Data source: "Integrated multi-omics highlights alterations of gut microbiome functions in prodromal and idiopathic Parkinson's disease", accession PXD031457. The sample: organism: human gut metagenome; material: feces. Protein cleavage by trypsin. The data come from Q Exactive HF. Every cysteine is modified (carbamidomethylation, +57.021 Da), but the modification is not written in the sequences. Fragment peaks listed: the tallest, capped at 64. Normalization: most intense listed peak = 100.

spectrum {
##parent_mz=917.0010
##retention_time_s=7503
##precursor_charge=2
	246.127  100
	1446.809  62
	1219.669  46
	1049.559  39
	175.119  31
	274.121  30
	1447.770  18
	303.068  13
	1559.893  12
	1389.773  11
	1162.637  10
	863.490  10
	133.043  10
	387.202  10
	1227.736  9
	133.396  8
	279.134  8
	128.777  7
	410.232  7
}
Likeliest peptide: CLLGGLGLGEEVIAYLR
Posterior probability: 99%
Modified residues: only the fixed ones | Formula: C82H137N21O24S | Precursor error: +0.5 ppm | Backbone bonds with an ion: 8 of 16 | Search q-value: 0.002 | Observed mass: 1831.987 Da | Order not shown by the fragments: C1-L2, G5-L6, G9-E10, E11-L16
Interpreted peaks: 133.043 (a1); 175.119 (y1); 246.127 (a2); 274.121 (b2); 387.202 (b3); 863.490 (y7); 1049.559 (y9); 1162.637 (y10); 1219.669 (y11); 1389.773 (y13); 1446.809 (y14); 1559.893 (y15)